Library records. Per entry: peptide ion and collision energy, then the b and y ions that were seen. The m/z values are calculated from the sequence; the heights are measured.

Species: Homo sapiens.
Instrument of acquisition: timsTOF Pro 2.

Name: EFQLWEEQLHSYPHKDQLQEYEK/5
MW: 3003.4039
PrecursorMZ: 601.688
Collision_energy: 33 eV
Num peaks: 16
276.155 84 y2
405.177 57 b3
439.219 100 y3
518.261 91 b4
568.261 61 y4
590.796 86 y9^2
696.320 48 y5
707.852 89 y11^2
809.404 36 y6
832.899 65 y13^2
833.383 24 b6
901.429 46 y14^2
937.463 70 y7
1034.482 47 b16^2
1052.490 56 y8
1317.643 36 y10

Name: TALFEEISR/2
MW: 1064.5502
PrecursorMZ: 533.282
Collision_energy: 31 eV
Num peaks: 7
286.176 29 b3
375.235 37 y3
504.278 61 y4
633.320 67 y5
780.389 85 y6
893.473 100 y7
964.510 28 y8

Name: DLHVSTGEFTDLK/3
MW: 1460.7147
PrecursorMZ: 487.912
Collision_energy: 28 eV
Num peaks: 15
260.197 78 y2
312.174 73 y5^2
366.177 59 b3
375.224 57 y3
465.246 33 b4
476.271 52 y4
493.733 68 b9^2
552.278 90 b5
617.309 46 y11^2
623.340 100 y5
710.347 52 b7
752.383 75 y6
809.404 28 y7
839.389 83 b8
986.458 36 b9

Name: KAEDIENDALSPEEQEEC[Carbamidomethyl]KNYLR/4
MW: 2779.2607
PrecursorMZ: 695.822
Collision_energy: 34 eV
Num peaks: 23
329.182 48 b3
343.671 74 b6^2
451.266 47 y3
458.206 100 b8^2
493.725 79 b9^2
550.267 77 b10^2
557.293 66 b5
565.309 46 y4
684.814 82 y10^2
686.336 46 b6
749.336 62 y11^2
797.862 81 y12^2
800.378 26 b7
841.378 84 y13^2
853.435 19 y6
897.920 70 y14^2
915.405 27 b8
982.477 33 y7
986.443 54 b9
1099.527 46 b10
1111.520 32 y8
1186.559 11 b11
1368.621 43 y10

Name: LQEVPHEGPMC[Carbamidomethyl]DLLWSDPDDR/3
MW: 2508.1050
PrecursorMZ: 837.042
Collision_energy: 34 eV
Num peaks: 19
371.193 100 b3
405.173 61 y3
470.261 46 b4
502.226 87 y4
617.253 86 y5
639.784 33 b11^2
697.297 57 b12^2
704.285 66 y6
704.373 83 b6
753.839 81 b13^2
810.381 36 b14^2
890.364 65 y7
903.421 65 b15^2
971.907 56 y16^2
1003.448 46 y8
1004.451 32 b17^2
1020.433 80 y17^2
1069.967 23 y18^2
1110.490 62 b19^2

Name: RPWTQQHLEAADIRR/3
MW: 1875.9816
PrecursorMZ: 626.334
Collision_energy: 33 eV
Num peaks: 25
315.688 33 y5^2
335.177 2 b5^2
351.206 44 y6^2
440.240 23 b3
444.304 61 y3
467.736 42 b7^2
524.278 28 b8^2
541.288 28 b4
588.799 29 b9^2
624.318 28 b10^2
630.368 34 y5
668.858 24 y11^2
669.347 33 b5
701.405 22 y6
717.350 49 b12^2
773.892 25 b13^2
797.405 27 b6
812.421 16 y13^2
830.448 24 y7
851.942 36 b14^2
860.948 100 y14^2
934.464 20 b7
943.532 20 y8
1047.548 29 b8
1208.649 11 y10